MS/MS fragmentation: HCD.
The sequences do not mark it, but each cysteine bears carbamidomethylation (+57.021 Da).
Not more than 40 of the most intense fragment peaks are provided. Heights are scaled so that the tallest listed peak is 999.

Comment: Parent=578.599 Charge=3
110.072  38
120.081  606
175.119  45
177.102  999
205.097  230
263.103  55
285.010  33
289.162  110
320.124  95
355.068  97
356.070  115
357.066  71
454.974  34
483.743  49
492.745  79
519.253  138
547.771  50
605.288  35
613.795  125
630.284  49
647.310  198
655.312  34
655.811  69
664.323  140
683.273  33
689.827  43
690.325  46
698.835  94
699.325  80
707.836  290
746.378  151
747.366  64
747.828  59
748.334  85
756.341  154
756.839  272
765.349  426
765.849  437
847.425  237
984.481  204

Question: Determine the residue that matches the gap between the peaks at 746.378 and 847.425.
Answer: Gap of 101.047 observed, consistent with residue mass 101.048 for threonine (T).

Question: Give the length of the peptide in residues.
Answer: It contains 15 residues.

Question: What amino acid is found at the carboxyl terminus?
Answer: That is arginine (R).

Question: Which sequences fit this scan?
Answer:
#1 GFDSTNQHTVQTENR [0.99]

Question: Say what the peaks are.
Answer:
Imm-H	110.072
Imm-F	120.081
y1	175.119
a2	177.102
b2	205.097
internal-FD	263.103
y2	289.162
b3	320.124
y8-18^2	483.743
y8^2	492.745
y4	519.253
y9-18^2	547.771
y10-17^2	605.288
y10^2	613.795
y5-17	630.284
y5	647.310
y11-18^2	655.312
y11-17^2	655.811
y11^2	664.323
y12-18^2	698.835
y12-17^2	699.325
y12^2	707.836
y6	746.378
y13-18^2	756.341
y13-17^2	756.839
y13^2	765.349
y13^2 isotope	765.849
y7	847.425
y8	984.481

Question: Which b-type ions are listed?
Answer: b2 and b3.

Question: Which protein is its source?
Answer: DnaJ homolog subfamily B member 9 (DNAJB9, Q9UBS3), residues 181 to 195.

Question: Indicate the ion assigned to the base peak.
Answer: Identity of m/z 177.102: a2 - the first 2 residues (GF), charge 1+, minus CO.